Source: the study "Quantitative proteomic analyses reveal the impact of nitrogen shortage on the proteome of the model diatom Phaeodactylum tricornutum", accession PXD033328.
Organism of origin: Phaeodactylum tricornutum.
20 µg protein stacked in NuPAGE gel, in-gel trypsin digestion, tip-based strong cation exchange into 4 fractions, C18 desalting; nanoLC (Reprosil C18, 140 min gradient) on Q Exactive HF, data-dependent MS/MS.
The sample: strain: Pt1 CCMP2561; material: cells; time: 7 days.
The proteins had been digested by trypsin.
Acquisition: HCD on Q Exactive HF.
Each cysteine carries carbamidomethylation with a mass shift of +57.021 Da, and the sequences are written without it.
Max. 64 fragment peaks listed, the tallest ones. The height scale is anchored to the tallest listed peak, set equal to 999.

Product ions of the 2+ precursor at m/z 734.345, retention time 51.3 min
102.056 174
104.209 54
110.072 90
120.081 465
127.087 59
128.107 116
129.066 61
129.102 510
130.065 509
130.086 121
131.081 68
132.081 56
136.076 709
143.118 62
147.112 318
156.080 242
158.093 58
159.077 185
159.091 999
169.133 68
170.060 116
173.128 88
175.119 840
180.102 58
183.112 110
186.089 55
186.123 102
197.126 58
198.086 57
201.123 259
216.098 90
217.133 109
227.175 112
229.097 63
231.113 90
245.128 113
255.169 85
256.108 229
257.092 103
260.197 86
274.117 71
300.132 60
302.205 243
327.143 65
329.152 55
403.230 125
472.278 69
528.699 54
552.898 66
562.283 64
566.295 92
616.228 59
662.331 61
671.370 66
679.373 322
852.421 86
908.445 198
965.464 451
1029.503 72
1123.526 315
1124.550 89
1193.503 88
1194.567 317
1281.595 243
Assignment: WSAGTGGGDLYLDR [confident, 99%]
Formula: C64H94N18O22; Observed mass: 1466.675 Da; Stretches of unproven order: G4-T5, G7-D9, L12-D13
Interpreted peaks: 129.066 int. AG; 131.081 int. SA-CO; 136.076 imm Y; 158.093 y1-NH3; 159.077 int. SA; 159.091 imm W; 175.119 y1; 198.086 int. SAG-H2O; 216.098 int. SAG; 256.108 b2-H2O; 274.117 b2; 327.143 b3-H2O; 403.230 y3; 562.283 y11²⁺; 566.295 y4; 679.373 y5; 908.445 y8; 965.464 y9; 1123.526 y11; 1194.567 y12; 1281.595 y13